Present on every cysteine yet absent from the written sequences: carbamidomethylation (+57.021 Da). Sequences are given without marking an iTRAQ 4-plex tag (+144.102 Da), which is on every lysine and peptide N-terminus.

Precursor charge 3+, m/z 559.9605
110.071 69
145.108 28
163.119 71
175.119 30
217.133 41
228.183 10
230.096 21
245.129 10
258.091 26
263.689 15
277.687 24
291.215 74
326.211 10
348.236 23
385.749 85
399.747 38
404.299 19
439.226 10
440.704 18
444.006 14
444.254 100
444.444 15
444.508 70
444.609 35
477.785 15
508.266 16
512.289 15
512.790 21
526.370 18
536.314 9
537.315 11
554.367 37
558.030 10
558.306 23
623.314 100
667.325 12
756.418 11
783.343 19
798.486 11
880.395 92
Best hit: KHPFPCPTSYR [secure]
Modifications: only the fixed ones
Monoisotopic mass: 1676.8701 Da
Error: -6.2 ppm
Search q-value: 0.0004
Taxon: Homo sapiens
Precursor neutral mass: 1676.860 Da
Annotation: y1 at 175.12, y5 at 623.31, y6 at 783.34, y7 at 880.40, y7++ at 440.70, b2 at 554.37, b2++ at 277.69, b3++ at 326.21, b4 at 798.49, b4++ at 399.75, a2 at 526.37, immonium H at 110.07, intact tag at 145.11

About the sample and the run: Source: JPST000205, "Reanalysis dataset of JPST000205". The specimen is from Homo sapiens. Quantitative proteomics comparing a metastatic clone of the colorectal cancer cell line HCT116 with its non-metastatic parent clone. Samples were iTRAQ 4-plex labelled (metastatic: 116/117. Cleavage enzyme: trypsin. The instrument used was LTQ Orbitrap Velos.